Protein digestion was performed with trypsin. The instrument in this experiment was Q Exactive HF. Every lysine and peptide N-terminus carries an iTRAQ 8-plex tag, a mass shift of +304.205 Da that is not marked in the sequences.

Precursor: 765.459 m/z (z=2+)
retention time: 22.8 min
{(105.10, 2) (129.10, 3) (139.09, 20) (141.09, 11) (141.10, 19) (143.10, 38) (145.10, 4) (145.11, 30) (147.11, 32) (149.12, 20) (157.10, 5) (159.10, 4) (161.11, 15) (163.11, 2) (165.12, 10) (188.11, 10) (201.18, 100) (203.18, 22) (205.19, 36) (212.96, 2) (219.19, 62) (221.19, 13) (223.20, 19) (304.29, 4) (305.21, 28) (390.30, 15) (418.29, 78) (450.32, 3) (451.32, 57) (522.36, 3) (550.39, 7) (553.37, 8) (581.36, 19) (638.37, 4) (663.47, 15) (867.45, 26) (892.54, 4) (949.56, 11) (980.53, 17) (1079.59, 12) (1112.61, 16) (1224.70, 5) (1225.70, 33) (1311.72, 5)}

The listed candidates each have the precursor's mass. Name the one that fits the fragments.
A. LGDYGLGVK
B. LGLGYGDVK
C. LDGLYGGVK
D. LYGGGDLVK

D. Matched b and y ion counts: 6 for A, 6 for B, 6 for C and 12 for D.

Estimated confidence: 0.99
Annotated peaks:
451.32 → y1 +K
550.39 → y2 +V
663.47 → y3 +L
892.54 → y6 +GGD
949.56 → y7 +G
1112.61 → y8 +Y
418.29 → b1 +L
581.36 → b2 +Y
638.37 → b3 +G
867.45 → b6 +GGD
980.53 → b7 +L
1079.59 → b8 +V
390.30 → a1
553.37 → a2
305.21 → tag ion